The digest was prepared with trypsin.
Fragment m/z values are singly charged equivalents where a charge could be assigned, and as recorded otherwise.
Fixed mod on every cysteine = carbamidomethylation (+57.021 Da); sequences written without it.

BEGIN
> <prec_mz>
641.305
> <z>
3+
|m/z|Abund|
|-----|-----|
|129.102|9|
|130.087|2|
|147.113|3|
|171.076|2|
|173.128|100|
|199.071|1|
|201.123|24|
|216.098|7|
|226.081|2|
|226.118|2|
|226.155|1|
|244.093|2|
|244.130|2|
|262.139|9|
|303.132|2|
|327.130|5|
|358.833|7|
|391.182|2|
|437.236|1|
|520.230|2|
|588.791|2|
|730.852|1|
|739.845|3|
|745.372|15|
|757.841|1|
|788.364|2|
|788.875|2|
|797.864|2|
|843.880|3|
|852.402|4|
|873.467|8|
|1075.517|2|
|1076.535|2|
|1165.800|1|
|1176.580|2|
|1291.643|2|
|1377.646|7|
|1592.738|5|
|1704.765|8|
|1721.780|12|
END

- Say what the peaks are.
  147.113 = y1; 262.139 = y2; 391.182 = y3; 520.230 = y4; 745.372 = y6; 873.467 = y7; 437.236 = y7^2+; 1075.517 = y9; 1176.580 = y10; 588.791 = y10^2+; 1377.646 = y12; 739.845 = y13^2+; 1592.738 = y14; 1721.780 = y15; 201.123 = b2; 129.102 = y1-H2O; 130.087 = y1-NH3; 244.130 = y2-H2O; 730.852 = y13-H2O^2+; 788.364 = y14-NH3^2+; 1704.765 = y15-NH3; 173.128 = a2; 216.098 = int(NT); 226.081 = int(EN-H2O); 226.155 = int(KP); 244.093 = int(EN); 303.132 = int(NTS)

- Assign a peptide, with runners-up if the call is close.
  1) SLENTSNTSDKPKEEDK (confidence 0.99)